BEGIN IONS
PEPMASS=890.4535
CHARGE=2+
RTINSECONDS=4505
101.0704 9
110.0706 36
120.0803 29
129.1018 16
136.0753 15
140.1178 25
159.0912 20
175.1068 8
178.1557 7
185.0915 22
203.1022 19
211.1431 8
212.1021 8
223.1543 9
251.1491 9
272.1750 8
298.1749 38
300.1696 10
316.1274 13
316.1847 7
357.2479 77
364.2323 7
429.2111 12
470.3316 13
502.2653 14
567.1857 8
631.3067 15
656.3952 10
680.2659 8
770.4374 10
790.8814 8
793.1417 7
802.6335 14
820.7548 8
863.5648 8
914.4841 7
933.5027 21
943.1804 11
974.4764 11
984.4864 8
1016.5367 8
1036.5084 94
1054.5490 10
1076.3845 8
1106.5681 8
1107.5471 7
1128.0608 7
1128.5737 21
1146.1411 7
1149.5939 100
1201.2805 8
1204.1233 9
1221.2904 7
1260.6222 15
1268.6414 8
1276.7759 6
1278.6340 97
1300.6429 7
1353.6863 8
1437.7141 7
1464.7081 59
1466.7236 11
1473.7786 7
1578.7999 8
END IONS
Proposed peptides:
1) TTLWEICYNGEIPLK [0.99]
Mods: none
Chemical formula: C82H126N18O24S
Precursor error: +0.6 ppm
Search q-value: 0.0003
Source protein: Tyrosine-protein kinase (JAK1, A0ABI0P1V8)
Protein's organism: Bos taurus
Interpreted peaks:
y1-H2O	129.10
immonium Y	136.08
immonium W	159.09
a2	175.11
b2-H2O	185.09
b2	203.10
internal IP	211.14
internal LW-CO	272.18
b3-H2O	298.17
internal LW	300.17
internal WE	316.13
b3	316.18
y3	357.25
internal LWE	429.21
y4	470.33
b4	502.27
b5	631.31
y6	656.40
y7	770.44
y8	933.50
y9	1036.51
y10	1149.59
y11-H2O	1260.62
y11	1278.63
y12	1464.71

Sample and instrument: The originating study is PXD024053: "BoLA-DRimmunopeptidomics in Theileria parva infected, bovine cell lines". The biological material was derived from Bos taurus. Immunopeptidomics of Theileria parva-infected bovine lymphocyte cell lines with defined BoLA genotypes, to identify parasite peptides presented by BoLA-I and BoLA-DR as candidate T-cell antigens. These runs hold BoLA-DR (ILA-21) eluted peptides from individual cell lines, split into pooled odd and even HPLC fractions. Data were acquired on peptides that had not been treated with a protease.